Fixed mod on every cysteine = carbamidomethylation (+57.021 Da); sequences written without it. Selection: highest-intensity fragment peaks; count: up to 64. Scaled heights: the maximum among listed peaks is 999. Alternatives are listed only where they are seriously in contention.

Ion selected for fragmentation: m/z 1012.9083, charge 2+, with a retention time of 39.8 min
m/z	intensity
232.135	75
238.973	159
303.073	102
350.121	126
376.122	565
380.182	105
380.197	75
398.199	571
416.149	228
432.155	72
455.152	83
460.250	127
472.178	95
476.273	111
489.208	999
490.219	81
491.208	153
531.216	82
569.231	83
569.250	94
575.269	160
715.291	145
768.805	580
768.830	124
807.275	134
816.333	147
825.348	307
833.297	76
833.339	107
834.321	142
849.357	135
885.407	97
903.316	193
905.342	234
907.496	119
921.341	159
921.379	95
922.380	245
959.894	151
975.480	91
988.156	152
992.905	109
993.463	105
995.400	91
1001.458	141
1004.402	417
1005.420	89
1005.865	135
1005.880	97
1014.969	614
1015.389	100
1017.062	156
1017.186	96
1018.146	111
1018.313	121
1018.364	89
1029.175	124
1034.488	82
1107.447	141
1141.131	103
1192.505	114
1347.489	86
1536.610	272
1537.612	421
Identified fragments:
489.208 b4
768.805 y13²⁺
376.122 b3
1537.612 y13 M+1
1004.402 precursor-NH3²⁺
825.348 y14²⁺
1536.610 y13
903.316 b8-NH3
575.269 y5
816.333 y14-H2O²⁺
460.250 y4
1192.505 y10
833.339 b7
472.178 b4-NH3
921.379 y7
569.231 b5-NH3
232.135 y2
Possible identities:
1. TNCLPSCSPSCWDLDGR (65%)
2. none of these (35%)
Precursor neutral mass: 2023.802 Da

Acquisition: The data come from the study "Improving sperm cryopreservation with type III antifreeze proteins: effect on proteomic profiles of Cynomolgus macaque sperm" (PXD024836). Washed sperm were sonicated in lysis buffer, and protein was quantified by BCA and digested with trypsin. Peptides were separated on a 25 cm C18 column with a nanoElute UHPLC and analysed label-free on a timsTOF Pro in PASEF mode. Conditions of this sample: organism: Macaca fascicularis; material: sperm. Cleavage enzyme: trypsin. Instrument = timsTOF Pro.